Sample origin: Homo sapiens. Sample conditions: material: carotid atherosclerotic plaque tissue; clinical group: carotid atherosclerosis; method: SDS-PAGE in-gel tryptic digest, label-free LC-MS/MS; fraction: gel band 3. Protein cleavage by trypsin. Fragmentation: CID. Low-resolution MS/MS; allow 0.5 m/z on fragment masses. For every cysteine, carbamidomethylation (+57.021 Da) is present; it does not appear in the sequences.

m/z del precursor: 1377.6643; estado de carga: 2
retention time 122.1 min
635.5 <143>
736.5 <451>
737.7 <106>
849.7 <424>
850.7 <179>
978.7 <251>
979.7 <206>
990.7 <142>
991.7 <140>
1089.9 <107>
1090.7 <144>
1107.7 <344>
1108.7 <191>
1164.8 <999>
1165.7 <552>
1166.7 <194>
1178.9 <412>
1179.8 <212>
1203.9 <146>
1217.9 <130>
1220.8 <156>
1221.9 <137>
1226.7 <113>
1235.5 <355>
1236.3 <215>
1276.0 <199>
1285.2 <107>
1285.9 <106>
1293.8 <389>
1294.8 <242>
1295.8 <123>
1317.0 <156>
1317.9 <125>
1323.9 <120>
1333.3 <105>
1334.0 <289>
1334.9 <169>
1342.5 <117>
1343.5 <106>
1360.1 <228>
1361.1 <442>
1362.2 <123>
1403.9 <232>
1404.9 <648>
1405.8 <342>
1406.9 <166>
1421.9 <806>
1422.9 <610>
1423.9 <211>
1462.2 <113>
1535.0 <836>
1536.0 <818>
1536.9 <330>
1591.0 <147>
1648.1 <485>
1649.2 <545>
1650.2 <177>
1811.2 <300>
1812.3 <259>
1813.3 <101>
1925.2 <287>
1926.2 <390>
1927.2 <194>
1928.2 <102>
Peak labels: y5 (635.5), y6 (736.5), y6 13C (737.7), y7 (849.7), y7 13C (850.7), y8 (978.7), b9-NH3 or y9-NH3 (1090.7), y9 or b9 (1107.7), y10 (1164.8), y10 13C (1165.7), y19^2 (1178.9), b10-NH3 (1203.9), b10 (1220.8), b10 13C (1221.9), y20^2 (1235.5), y11 (1293.8), y11 13C (1294.8), b11-NH3 (1317.0), b11-NH3 13C (1317.9), b11 (1334.0), b11 13C (1334.9), y12-H2O (1403.9), y12 (1421.9), y12 13C (1422.9), y13 (1535.0), y13 13C (1536.0), b13 (1591.0), y14 (1648.1), y14 13C (1649.2), y15 (1811.2), y15 13C (1812.3), y16 (1925.2), y16 13C (1926.2)
Best match: VSVLCQE(me)NYLIQEGEEITCKDGR
Confidence: strong
Mods: methylation on E7
Formula: C115H188N32O42S2
Calculated monoisotopic mass: 2753.3000 Da
From protein: Complement factor H (CFH, P08603)
Observed mass: 2753.314 Da
Residues the ladder does not order: V1-V3, C5-E7, G14-E15, C19-R23